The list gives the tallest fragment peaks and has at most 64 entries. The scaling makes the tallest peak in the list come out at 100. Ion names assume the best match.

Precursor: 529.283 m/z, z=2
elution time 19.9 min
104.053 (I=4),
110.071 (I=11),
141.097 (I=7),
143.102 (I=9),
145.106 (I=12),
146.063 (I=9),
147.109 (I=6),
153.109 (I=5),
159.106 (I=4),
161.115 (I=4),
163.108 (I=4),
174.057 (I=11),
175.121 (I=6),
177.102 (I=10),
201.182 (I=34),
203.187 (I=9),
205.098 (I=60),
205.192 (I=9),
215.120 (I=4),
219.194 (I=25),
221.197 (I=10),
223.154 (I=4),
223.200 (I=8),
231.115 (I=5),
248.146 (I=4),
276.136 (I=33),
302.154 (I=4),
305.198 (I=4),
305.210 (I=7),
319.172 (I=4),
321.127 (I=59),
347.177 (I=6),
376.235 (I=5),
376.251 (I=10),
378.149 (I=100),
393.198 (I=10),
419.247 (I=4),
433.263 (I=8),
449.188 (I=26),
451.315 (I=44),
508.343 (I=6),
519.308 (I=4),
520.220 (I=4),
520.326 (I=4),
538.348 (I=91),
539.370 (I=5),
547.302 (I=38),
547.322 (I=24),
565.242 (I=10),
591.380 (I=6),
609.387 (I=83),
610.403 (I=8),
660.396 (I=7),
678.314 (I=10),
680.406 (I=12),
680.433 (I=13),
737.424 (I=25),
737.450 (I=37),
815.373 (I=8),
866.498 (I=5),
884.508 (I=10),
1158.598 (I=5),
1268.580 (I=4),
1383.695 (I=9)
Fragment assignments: 451.315 y1 +K[iTRAQ8plex], 538.348 y2 +S, 609.387 y3 +A, 680.433 y4 +A, 737.450 y5 +G, 884.508 y6 +F, 174.057 b1 +[Acetyl]-M, 321.127 b2 +F, 378.149 b3 +G, 449.188 b4 +A, 520.220 b5 +A, 591.380 y3-H2O, 866.498 y6-H2O, 146.063 a1, 177.102 internal-FG-CO, 205.098 internal-FG, 276.136 internal-FGA, 104.053 imm. M, 305.210 tag ion
Possible peptides: {"[Acetyl]-MFGAASK[iTRAQ8plex]": "very high"}
PTMs: acetylation on the N-terminus and an iTRAQ 8-plex tag on K7 | Bond coverage: 6 of 6 | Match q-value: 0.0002 | Protein: Uncharacterized protein (DS421_19g665770, A0A6B9VBK0) | Organism: Arachis hypogaea | Order not fixed by the main ion series: none

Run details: The biological source of the sample is Arachis hypogaea. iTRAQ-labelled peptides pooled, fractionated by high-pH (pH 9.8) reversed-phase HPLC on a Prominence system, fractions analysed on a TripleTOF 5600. Conditions of this sample: run type: fraction series; material: shell; extract: high-pH reversed-phase peptide fraction; itraq channels: mixed treatment conditions. The peptides come from proteins digested with trypsin. Instrument used: TripleTOF 5600.